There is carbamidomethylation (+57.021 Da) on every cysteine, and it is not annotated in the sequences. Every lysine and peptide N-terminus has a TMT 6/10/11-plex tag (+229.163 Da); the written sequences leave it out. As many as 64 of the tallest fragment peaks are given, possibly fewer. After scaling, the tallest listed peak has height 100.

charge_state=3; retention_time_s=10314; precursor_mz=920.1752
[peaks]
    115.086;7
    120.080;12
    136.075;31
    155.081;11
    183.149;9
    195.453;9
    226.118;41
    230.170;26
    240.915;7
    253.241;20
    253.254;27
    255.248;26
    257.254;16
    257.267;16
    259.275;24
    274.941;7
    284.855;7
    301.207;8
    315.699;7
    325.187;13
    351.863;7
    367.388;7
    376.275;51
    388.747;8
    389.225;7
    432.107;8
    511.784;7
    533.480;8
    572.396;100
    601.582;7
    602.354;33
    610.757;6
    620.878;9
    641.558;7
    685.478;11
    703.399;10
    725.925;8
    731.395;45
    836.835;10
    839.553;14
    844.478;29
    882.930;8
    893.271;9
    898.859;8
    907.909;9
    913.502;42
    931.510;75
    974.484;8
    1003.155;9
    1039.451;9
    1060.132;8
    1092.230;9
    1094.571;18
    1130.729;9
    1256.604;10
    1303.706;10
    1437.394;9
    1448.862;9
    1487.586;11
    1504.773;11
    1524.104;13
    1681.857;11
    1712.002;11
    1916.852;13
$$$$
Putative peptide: ALGMEISYPQVISDDAGPLPVK (confidence 90%)
Modifications: only the fixed ones | Mass error: +0.3 ppm | Backbone bonds with an ion: 10 of 21 | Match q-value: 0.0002 | Source protein: Transmembrane protein 59 (MGAL_10B009662, A0A8B6BZN7) | Observed mass: 2757.504 Da
Ions assigned:
376.275: y1 +K
572.396: y3 +PV
685.478: y4 +L
839.553: y6 +GP
301.207: b1 +A
602.354: b4 +LGM
731.395: b5 +E
844.478: b6 +I
931.510: b7 +S
1094.571: b8 +Y
913.502: b7-H2O
703.399: a5
155.081: internal-GP
226.118: internal-PQ
325.187: internal-PQV
136.075: imm Y
230.170: whole tag

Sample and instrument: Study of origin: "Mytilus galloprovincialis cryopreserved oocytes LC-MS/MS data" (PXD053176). Sampled organism(s): Mytilus galloprovincialis. The sample: material: oocytes; multiplexed conditions: seawater control, DMSO 1.5 M, ethylene glycol 1.5 M, each cryoprotectant with flash freezing or monitored slow freezing; fraction: 5. The protein sample was treated with trypsin for digestion. The instrument in this experiment was LTQ Orbitrap Elite.